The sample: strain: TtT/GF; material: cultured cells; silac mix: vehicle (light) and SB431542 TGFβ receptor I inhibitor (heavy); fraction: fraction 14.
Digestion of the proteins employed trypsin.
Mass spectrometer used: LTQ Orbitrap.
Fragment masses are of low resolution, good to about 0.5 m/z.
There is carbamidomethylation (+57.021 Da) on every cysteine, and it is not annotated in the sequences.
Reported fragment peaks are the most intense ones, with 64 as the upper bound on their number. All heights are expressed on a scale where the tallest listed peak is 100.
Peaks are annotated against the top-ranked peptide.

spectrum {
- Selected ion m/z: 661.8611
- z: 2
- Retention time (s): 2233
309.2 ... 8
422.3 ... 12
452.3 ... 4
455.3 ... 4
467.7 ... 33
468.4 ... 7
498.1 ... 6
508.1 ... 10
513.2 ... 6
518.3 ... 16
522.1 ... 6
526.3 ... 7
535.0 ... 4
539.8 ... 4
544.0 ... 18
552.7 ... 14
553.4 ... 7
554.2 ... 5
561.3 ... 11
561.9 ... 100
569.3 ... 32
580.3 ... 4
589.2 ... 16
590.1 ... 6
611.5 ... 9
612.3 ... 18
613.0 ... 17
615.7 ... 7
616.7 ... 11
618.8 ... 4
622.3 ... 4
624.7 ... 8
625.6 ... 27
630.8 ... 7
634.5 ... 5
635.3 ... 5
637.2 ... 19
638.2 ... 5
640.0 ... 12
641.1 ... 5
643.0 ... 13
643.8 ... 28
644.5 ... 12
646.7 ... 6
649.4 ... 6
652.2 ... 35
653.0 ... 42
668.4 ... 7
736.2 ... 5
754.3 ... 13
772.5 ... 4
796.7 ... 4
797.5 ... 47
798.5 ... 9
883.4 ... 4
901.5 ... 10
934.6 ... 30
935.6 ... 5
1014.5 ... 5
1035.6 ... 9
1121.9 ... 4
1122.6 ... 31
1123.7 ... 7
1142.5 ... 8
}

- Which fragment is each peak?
  m/z 309.2: y2
m/z 422.3: y3
m/z 467.7: y7^2+
m/z 518.3: y8^2+
m/z 526.3: b5
m/z 561.9: y9^2+
m/z 569.3: y4
m/z 611.5: y10^2+
m/z 653.0: prec-18^2+
m/z 668.4: y5
m/z 754.3: b7
m/z 797.5: y6
m/z 798.5: y6 M+1
m/z 883.4: b8-18
m/z 901.5: b8
m/z 934.6: y7
m/z 935.6: y7 M+1
m/z 1014.5: b9
m/z 1035.6: y8
m/z 1122.6: y9
m/z 1123.7: y9 M+1
m/z 1142.5: b10

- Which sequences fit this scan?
  TVSTHEVFLQR[Label:13C(6)] (prob. 99%)

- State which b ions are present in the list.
  b5, b7, b8, b9 and b10.